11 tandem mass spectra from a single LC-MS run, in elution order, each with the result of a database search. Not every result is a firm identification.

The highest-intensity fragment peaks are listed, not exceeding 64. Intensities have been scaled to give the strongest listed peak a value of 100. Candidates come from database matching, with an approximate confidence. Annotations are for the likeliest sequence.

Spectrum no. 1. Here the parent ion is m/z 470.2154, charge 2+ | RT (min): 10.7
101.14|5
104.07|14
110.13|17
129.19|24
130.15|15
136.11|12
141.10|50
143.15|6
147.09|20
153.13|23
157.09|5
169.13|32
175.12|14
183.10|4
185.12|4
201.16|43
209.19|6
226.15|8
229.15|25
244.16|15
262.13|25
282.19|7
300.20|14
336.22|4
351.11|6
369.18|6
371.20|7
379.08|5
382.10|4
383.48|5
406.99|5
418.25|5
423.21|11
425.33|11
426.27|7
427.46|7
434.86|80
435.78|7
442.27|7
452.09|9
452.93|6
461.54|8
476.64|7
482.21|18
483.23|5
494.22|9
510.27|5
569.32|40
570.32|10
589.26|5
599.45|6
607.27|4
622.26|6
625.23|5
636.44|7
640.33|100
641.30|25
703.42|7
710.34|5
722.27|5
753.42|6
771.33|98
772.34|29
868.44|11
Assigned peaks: imm. M 104.07, y(1)-H2O 129.19, imm. Y 136.11, a(2) 141.10, y(1) 147.09, b(2) 169.13, y(2)-H2O 244.16, y(2) 262.13, b(3)-H2O 282.19, b(3) 300.20, b(4) 371.20, y(3) 425.33, y(8) 2+ 434.86, precursor-H2O 2+ 461.54, y(4) 482.21, y(4) isotope 483.23, y(5) 569.32, y(5) isotope 570.32, y(6)-H2O 622.26, y(6) 640.33, y(6) isotope 641.30, y(7)-H2O 753.42, y(7) 771.33, y(7) isotope 772.34, y(8) 868.44
Candidate sequences: {"APMASGYDK": "very strong"}
Share of listed intensity explained: 66%; Cleavages seen: 8 of 8

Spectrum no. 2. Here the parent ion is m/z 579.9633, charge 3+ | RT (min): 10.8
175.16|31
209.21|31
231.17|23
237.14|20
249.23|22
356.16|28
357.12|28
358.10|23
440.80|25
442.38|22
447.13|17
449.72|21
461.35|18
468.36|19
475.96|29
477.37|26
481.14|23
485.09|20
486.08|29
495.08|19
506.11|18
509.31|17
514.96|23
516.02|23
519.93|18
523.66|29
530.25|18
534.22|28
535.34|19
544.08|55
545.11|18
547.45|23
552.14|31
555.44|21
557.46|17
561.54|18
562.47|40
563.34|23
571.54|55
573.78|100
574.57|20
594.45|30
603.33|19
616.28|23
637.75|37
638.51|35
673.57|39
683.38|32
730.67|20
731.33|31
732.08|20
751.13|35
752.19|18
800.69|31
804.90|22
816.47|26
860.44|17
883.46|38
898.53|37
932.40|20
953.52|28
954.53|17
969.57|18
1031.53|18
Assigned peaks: y(1) 175.16, a(2) 209.21, b(2) 237.14, b(8) 2+ 461.35, y(9) 2+ 477.37, b(10) 2+ 561.54, precursor-H2O 3+ 573.78, y(6) 616.28, y(14) 2+ 751.13, y(15) 2+ 800.69, y(8) 816.47, y(9) 953.52, y(9) isotope 954.53
Candidate sequences: {"HVCGHHLHTVGGVVER via the M+1 peak": "very strong"}
Share of listed intensity explained: 24%; Cleavages seen: 6 of 15

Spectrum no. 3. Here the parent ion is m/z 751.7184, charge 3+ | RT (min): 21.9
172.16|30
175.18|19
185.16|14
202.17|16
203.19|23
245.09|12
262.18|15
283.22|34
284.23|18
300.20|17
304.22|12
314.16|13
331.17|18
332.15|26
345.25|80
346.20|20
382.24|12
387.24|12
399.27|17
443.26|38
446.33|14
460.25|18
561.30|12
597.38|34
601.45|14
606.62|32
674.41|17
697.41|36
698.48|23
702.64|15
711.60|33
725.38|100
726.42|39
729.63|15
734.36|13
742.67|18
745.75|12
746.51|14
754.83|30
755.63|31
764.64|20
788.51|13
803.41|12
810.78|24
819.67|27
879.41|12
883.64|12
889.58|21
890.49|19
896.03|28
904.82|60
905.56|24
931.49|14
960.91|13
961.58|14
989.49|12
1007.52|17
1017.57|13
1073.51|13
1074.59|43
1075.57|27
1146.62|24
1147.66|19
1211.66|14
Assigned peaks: a(4) 314.16, y(3) 345.25, b(5) 443.26, y(4) 446.33, y(5) 561.30, b(7) or b(13) 2+ 597.38, y(6) 674.41, b(8) 725.38, b(8) isotope 726.42, precursor-H2O 3+ 745.75, y(7) 803.41, b(10) 879.41, b(18) 2+ 904.82, y(8) 931.49, b(11)-H2O 989.49, b(11) 1007.52
Candidate sequences: {"RGAGTPGQPGQVSQ(deam)QELDTVVK": "moderate", "RGAGTPGQPGQVSQQELDTVVK via the M+1 peak": "very weak", "RGAGTPGQPGQVSQQ(deam)ELDTVVK": "very weak", "RGAGTPGQPGQ(deam)VSQQELDTVVK": "very weak"}

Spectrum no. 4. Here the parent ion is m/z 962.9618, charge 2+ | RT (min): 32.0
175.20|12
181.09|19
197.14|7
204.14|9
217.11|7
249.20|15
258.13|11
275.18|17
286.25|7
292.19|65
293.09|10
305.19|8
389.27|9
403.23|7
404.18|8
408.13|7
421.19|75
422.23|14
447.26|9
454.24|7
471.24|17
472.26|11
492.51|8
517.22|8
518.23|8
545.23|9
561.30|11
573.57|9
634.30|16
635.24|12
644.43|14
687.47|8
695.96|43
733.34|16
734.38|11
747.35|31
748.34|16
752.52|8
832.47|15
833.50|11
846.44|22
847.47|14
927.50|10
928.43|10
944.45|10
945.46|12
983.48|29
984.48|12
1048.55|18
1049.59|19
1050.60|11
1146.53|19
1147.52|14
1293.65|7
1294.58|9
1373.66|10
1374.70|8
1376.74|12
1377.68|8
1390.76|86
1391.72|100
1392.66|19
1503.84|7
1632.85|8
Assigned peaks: y(1) 175.20, b(2)-NH3 275.18, y(2)-NH3 286.25, b(2) 292.19, b(3)-H2O 403.23, b(3)-NH3 404.18, b(3) 421.19, b(3) isotope 422.23, y(4) 447.26, y(8) 2+ 492.51, b(4)-NH3 517.22, y(5) 561.30, y(11) 2+ 695.96, y(6) 747.35, y(6) isotope 748.34, y(12) 2+ 752.52, y(7) 846.44, y(7) isotope 847.47, y(8) 983.48, y(8) isotope 984.48, y(9) 1146.53, y(9) isotope 1147.52, y(10) 1293.65, y(11)-NH3 1373.66, y(11)-NH3 isotope 1374.70, y(11) 1390.76, y(12) 1503.84, y(13) 1632.85
Candidate sequences: {"YQEIPFYHVWNGSQR via the M+1 peak": "very strong"}
Share of listed intensity explained: 53%; Cleavages seen: 11 of 14

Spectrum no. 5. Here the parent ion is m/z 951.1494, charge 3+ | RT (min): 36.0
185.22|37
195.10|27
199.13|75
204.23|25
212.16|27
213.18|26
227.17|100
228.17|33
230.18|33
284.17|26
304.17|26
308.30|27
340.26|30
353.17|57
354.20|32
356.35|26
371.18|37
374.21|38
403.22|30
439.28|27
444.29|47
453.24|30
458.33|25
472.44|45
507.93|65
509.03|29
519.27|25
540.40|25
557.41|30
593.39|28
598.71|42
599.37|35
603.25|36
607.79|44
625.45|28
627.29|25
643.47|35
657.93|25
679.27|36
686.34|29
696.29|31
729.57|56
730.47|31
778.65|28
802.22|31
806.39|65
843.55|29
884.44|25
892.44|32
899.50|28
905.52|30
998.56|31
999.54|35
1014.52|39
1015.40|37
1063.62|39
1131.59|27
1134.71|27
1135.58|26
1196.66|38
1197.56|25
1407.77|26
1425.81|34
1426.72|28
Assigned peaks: y(4) 2+ 230.18, b(2) 304.17, b(10) 2+ 557.41, y(6)-H2O 625.45, y(6) 643.47, b(6) 686.34, y(7) 806.39, b(8) 884.44, y(8) 905.52, b(9) 999.54, y(10) 1063.62, y(11) 1134.71, y(14) 1407.77
Candidate sequences: {"RFPSPTPTN(deam)NFALDGTAGTVYLAAVNR": "moderate", "RFPSPTPTNN(deam)FALDGTAGTVYLAAVNR": "very weak"}
The peaks do not settle the modification site.

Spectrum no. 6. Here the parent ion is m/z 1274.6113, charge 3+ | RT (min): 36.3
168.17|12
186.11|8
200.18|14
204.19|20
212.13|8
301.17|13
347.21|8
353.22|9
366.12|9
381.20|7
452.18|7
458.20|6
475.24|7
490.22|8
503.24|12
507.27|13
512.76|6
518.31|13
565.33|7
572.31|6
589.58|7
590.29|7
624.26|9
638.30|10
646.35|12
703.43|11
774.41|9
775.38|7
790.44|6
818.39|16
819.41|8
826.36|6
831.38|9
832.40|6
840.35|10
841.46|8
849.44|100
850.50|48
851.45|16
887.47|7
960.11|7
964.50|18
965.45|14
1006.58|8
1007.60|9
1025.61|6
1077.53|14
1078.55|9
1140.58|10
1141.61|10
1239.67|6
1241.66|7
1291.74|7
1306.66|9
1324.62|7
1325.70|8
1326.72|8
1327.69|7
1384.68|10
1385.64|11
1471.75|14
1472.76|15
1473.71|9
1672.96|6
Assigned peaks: b(2) 200.18, b(3) 301.17, y(3) 347.21, b(4)-NH3 381.20, y(4) 475.24, y(5) 638.30, a(7) 790.44, b(7) 818.39, b(7) isotope 819.41, y(7)-H2O 831.38, y(7) 849.44, y(7) isotope 850.50, a(8) 887.47, y(8) 964.50, y(8) isotope 965.45, y(9) 1077.53, y(9) isotope 1078.55, b(11) 1140.58, b(26) 2+ 1291.74, b(13)-H2O 1306.66, b(13) 1324.62, y(12) 1384.68, y(13) 1471.75, y(13) isotope 1472.76
Candidate sequences: {"AQTPPWHPPGAPSPGLLQ(deam)DSDSLSGSYLDPNYQSIK": "weak", "AQTPPWHPPGAPSPGLLQDSDSLSGSYLDPNYQSIK via the M+1 peak": "very weak", "AQTPPWHPPGAPSPGLLQDSDSLSGSYLDPN(deam)YQSIK": "very weak"}

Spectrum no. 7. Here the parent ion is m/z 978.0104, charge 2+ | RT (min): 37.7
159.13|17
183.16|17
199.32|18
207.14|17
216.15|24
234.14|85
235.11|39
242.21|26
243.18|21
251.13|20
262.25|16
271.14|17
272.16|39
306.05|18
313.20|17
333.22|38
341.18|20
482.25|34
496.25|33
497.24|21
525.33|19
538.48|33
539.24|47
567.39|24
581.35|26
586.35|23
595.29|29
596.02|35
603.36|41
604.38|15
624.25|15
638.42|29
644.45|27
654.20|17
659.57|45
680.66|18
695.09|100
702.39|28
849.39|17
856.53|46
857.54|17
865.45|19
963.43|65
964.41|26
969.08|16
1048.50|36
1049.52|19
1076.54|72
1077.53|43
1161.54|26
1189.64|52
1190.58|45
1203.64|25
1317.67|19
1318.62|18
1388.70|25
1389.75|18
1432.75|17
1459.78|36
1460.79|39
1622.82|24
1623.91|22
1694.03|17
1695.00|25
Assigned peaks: y(2)-H2O 216.15, y(2) 234.14, y(3) 333.22, b(8) 2+ 482.25, y(4) 496.25, b(9) 2+ 539.24, y(5) 567.39, b(5)-NH3 586.35, b(10) 2+ 595.29, b(5) 603.36, b(5) isotope 604.38, y(6) 638.42, b(11) 2+ 659.57, b(12) 2+ 695.09, b(6) 702.39, b(7) 849.39, b(8) 963.43, b(8) isotope 964.41, precursor-H2O 2+ 969.08, b(9) 1076.54, b(9) isotope 1077.53, b(10) 1189.64, b(10) isotope 1190.58, b(11) 1317.67, b(11) isotope 1318.62, b(12) 1388.70, b(12) isotope 1389.75, b(13) 1459.78, b(13) isotope 1460.79, b(14) 1622.82, b(14) isotope 1623.91
Candidate sequences: {"STREEVFNILQAAYVSK": "strong"}
Share of listed intensity explained: 60%; Cleavages seen: 11 of 16

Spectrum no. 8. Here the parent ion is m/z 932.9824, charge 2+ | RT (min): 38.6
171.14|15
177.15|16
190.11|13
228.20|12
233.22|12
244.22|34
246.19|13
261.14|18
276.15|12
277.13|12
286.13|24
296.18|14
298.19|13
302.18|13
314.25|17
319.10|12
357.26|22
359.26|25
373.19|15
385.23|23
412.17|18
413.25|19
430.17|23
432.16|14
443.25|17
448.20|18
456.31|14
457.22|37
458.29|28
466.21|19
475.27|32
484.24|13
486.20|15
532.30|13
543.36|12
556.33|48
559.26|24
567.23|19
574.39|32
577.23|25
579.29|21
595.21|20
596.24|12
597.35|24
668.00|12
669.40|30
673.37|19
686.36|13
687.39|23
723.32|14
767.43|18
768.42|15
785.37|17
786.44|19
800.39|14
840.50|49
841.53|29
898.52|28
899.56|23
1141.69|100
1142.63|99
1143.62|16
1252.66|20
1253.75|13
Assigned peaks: y(2) 244.22, a(3) 276.15, b(3)-H2O 286.13, y(3) 357.26, b(4)-H2O 373.19, b(5)-H2O 430.17, b(5) 448.20, y(4) 456.31, y(5) 543.36, a(6) 567.23, b(6)-H2O 577.23, b(6) 595.21, b(7) 723.32, y(8) 840.50, y(8) isotope 841.53, y(11) 1141.69, y(12)-NH3 1252.66, y(12)-NH3 isotope 1253.75
Candidate sequences: {"SDTSGFQPGFPSLSVLPK via the M+1 peak": "strong"}
Share of listed intensity explained: 33%; Cleavages seen: 8 of 17

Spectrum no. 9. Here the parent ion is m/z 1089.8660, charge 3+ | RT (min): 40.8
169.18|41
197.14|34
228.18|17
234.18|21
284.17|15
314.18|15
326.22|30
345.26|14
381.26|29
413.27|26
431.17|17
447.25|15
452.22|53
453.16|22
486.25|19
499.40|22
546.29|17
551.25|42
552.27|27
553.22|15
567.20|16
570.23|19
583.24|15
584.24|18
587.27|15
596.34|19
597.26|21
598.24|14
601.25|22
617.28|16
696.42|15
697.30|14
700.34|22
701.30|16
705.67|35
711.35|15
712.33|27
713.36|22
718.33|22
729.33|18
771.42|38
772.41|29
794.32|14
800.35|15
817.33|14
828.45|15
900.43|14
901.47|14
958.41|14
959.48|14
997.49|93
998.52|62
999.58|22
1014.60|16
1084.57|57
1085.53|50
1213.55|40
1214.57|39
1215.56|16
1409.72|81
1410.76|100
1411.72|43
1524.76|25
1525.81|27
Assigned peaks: y(2) 234.18, b(4) 345.26, y(3) 381.26, y(4) 452.22, y(9) 2+ 499.40, y(5) 551.25, b(6)-NH3 570.23, b(6) 587.27, y(6)-H2O 696.42, b(7)-H2O 700.34, y(13) 2+ 705.67, b(7) 718.33, y(7) 771.42, b(8)-NH3 800.35, b(8) 817.33, y(8) 900.43, b(9)-NH3 901.47, y(9) 997.49, y(9) isotope 998.52, b(10)-NH3 1014.60, y(10) 1084.57, y(10) isotope 1085.53, y(11) 1213.55, y(11) isotope 1214.57, y(13) 1409.72, y(14) 1524.76, y(14) isotope 1525.81
Candidate sequences: {"SSIGQNMVTIVQSNGNLDPVESPEGYVAFSK": "very strong"}
Share of listed intensity explained: 52%; Cleavages seen: 15 of 30

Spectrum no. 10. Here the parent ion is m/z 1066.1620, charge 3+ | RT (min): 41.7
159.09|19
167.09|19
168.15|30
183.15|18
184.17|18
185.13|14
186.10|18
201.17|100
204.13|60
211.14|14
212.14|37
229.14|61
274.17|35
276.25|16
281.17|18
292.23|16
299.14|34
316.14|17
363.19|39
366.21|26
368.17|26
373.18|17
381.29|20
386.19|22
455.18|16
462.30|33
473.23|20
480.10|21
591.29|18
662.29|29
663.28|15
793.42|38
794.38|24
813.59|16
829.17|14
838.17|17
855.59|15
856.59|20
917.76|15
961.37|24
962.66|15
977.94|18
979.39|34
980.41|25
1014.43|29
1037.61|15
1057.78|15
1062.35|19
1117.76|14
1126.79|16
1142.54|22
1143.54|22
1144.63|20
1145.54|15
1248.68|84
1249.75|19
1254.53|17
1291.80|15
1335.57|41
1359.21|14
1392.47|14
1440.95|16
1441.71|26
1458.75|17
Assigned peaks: imm. W 159.09, a(2) 201.17, b(2)-H2O 211.14, b(2) 229.14, y(2) 276.25, b(3) 316.14, y(3) 363.19, y(4) 462.30, y(5) 591.29, y(6) 662.29, y(6) isotope 663.28, y(7) 793.42, y(7) isotope 794.38, y(14) 2+ 855.59, y(16) 2+ 962.66, y(8) 979.39, y(8) isotope 980.41, y(18) 2+ 1062.35, y(9) 1142.54, b(12)-H2O 1254.53, y(22) 2+ 1291.80, y(23) 2+ 1335.57, y(24) 2+ 1392.47, y(25) 2+ 1440.95
Candidate sequences: {"DLSPNSSPFQAQLTHDSDIYWMAEVSEK via the M+1 peak": "weak", "DLSPNSSPFQAQ(deam)LTHDSDIYWMAEVSEK": "very weak", "DLSPNSSPFQ(deam)AQLTHDSDIYWMAEVSEK": "very weak"}
A deamidated peptide is hard to tell from a heavier isotope of the unmodified one.

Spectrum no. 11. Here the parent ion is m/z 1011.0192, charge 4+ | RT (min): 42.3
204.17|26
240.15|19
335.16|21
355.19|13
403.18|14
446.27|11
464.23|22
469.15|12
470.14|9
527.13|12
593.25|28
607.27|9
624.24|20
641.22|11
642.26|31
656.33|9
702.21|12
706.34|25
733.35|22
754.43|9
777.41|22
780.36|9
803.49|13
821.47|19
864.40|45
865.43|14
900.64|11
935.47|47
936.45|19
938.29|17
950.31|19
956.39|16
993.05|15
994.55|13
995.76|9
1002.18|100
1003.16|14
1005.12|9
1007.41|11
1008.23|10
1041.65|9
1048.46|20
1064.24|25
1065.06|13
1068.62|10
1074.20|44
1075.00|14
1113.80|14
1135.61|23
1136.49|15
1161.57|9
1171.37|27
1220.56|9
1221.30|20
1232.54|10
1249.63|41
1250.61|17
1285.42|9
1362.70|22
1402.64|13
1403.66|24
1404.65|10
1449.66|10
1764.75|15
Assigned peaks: y(4) 446.27, b(6) 607.27, y(7) 803.49, b(8) 821.47, y(8) or y(17) 2+ 900.64, y(18) 2+ 950.31, b(19)-H2O 2+ 1005.12, y(19) 2+ 1007.41, y(29) 3+ or b(30)-H2O 3+ 1041.65, y(20) 2+ 1064.24, y(30) 3+ 1074.20, y(21) 2+ 1113.80, y(11) 1161.57, y(22) 2+ 1171.37, y(23) 2+ 1220.56, y(24) 2+ 1285.42, y(27) 2+ 1449.66
Candidate sequences: {"HTPSLALTPPQAEQEVDVLDVNVRGPDGCTPLMLASLR via the M+1 peak": "weak", "HTPSLALTPPQAEQ(deam)EVDVLDVNVRGPDGCTPLMLASLR": "very weak", "HTPSLALTPPQAEQEVDVLDVN(deam)VRGPDGCTPLMLASLR": "very weak", "HTPSLALTPPQ(deam)AEQEVDVLDVNVRGPDGCTPLMLASLR": "very weak"}

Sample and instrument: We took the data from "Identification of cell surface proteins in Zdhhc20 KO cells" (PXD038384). The sample material stems from Mus musculus. Cell surface proteins biotinylated with Sulfo-NHS-SS-biotin and enriched, then digested; about 1 µg loaded on Evotips and separated on an Evosep One (15 cm column, 44 min) coupled to an Orbitrap Fusion Lumos, positive mode, with ion trap CID MS2. The protease here was trypsin. Fragment spectra were generated by HCD and measured on Orbitrap Fusion Lumos. Fragments were measured at unit resolution, so match them within 0.5 m/z.